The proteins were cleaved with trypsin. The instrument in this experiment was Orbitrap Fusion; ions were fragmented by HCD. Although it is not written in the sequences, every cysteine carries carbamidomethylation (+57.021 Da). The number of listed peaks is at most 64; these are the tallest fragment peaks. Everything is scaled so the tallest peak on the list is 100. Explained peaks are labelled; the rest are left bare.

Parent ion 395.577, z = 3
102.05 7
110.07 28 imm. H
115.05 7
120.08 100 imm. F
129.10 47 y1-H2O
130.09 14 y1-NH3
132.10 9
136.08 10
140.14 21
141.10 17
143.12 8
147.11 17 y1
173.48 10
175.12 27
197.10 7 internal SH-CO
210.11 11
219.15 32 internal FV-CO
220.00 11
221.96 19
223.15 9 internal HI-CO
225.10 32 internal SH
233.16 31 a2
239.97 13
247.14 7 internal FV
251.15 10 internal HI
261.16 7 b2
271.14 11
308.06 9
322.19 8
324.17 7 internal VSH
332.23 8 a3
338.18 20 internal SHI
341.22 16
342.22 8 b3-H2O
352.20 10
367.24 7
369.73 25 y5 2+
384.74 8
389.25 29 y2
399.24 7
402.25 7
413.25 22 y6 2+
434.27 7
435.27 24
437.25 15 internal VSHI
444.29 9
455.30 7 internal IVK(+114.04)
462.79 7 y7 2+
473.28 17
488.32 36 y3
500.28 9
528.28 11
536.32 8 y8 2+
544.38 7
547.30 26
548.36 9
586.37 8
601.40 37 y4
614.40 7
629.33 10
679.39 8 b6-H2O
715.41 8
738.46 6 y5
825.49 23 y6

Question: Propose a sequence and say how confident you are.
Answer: LFVSHIVK(+114.04)K (prob. 0.99)